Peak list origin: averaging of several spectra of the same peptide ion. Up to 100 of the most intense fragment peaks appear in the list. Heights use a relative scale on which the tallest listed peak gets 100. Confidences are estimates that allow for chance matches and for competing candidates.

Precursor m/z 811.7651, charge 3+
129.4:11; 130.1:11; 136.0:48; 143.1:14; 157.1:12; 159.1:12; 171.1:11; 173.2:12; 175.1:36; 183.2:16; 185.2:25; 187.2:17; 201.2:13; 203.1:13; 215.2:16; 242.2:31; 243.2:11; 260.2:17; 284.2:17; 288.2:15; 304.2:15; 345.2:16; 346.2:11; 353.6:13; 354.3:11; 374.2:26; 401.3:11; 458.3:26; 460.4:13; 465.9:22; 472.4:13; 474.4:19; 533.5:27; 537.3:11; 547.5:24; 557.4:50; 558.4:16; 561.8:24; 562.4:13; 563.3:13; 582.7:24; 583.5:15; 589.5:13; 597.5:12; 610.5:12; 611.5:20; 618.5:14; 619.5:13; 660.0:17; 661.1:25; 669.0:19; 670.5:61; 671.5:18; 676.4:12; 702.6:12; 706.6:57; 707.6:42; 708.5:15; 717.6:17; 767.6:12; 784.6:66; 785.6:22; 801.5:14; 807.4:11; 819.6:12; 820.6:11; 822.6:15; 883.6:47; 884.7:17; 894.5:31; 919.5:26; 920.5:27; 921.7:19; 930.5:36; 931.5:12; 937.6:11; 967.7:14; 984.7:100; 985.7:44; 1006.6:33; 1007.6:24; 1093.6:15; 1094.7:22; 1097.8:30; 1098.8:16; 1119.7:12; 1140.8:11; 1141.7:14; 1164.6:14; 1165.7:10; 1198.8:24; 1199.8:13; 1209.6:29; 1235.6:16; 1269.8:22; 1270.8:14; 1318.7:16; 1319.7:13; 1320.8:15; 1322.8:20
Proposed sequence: VRSDVPM[Oxidation]EYAATITVNPLTALR
Match confidence: very high, 99%
Mods: oxidation on M7 | Share of listed intensity explained: 46% | Cleavages seen: 15 of 21
Ions assigned:
136.0  immonium Y
175.1  y1
288.2  y2
401.3  b7²⁺
458.3  b4
460.4  y4
465.9  b8²⁺
547.5  b9²⁺
557.4  b5
558.4  b5+i
618.5  b11²⁺
660.0  b12-H2O²⁺
669.0  b12²⁺
670.5  y6
671.5  y6+i
784.6  y7
785.6  y7+i
801.5  b7
883.6  y8
884.7  y8+i
930.5  b8
931.5  b8+i
984.7  y9
985.7  y9+i
1093.6  b9
1097.8  y10
1098.8  y10+i
1164.6  b10
1165.7  b10+i
1198.8  y11
1199.8  y11+i
1235.6  b11
1269.8  y12
1270.8  y12+i
1318.7  b12-H2O
1319.7  b12-H2O+i

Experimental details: The material is from Zea mays. How were the ions fragmented? By HCD. Fragment m/z values are accurate only to about 0.5.